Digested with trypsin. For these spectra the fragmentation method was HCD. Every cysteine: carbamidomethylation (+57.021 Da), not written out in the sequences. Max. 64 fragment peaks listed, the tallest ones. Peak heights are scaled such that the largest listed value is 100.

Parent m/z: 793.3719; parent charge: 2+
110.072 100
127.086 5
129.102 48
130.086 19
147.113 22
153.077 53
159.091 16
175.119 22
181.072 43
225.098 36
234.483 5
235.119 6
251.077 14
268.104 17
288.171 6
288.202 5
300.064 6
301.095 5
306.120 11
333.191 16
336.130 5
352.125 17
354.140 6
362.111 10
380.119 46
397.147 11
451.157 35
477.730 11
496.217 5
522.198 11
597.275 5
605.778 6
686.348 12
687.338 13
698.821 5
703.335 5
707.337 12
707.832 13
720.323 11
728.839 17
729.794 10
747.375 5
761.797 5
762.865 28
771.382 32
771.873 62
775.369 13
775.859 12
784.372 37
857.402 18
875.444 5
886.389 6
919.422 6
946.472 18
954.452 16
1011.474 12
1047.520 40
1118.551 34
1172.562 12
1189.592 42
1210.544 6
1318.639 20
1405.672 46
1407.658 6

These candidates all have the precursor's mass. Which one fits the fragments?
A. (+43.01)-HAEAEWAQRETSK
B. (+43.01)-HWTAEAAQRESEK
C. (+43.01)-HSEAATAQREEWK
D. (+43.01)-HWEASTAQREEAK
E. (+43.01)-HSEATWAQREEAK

C, sequence (+43.01)-HSEAATAQREEWK. Ion matches (b and y): 5 for A, 7 for B, 15 for C, 5 for D and 10 for E.

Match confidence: 99%
Annotation:
- 110.072: immonium H
- 129.102: y1-H2O+
- 130.086: y1-NH3+
- 147.113: y1+
- 153.077: a1+
- 159.091: immonium W
- 181.072: b1+
- 268.104: b2+
- 333.191: y2+
- 397.147: b3+
- 703.335: y12++
- 720.323: b12++
- 747.375: y5+
- 784.372: parent-H2O++
- 875.444: y6+
- 946.472: y7+
- 1047.520: y8+
- 1118.551: y9+
- 1172.562: y10-NH3+
- 1189.592: y10+
- 1318.639: y11+
- 1405.672: y12+